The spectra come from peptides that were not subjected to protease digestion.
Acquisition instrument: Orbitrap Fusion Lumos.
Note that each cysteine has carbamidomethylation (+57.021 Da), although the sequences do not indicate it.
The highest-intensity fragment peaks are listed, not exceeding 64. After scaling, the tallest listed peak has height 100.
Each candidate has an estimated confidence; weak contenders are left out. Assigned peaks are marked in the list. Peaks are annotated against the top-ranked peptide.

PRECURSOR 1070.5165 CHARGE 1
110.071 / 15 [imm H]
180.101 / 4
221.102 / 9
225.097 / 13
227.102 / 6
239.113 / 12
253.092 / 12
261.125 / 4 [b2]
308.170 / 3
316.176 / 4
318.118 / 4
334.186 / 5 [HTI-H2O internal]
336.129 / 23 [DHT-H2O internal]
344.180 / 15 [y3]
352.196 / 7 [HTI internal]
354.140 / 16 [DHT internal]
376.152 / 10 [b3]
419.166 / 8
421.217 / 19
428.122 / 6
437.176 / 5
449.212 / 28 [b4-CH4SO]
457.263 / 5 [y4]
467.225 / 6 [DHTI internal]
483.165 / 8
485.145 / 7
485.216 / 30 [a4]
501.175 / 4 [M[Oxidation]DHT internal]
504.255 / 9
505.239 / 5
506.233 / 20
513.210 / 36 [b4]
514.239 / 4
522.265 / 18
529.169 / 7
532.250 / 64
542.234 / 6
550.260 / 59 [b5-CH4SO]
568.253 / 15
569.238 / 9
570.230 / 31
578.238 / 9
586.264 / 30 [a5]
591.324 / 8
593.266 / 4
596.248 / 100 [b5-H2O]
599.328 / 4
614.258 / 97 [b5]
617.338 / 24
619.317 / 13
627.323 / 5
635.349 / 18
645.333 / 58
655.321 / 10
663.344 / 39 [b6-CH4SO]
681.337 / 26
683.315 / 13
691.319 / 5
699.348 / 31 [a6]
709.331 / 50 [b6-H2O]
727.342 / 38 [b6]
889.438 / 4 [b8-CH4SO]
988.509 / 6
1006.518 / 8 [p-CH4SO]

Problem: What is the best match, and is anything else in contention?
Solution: LM[Oxidation]DHTIPEV
Est. probability: 99%

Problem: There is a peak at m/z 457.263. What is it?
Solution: Peak at m/z 457.263, assigned y4: the last 4 residues (IPEV), charge 1+.

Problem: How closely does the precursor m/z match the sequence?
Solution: That is an error of -2.0 ppm, since the calculated m/z is 1070.5187.

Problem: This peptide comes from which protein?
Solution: Syntenin-1 (SDCBP, O00560, Homo sapiens), residues 290 to 298.

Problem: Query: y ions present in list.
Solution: y3 and y4.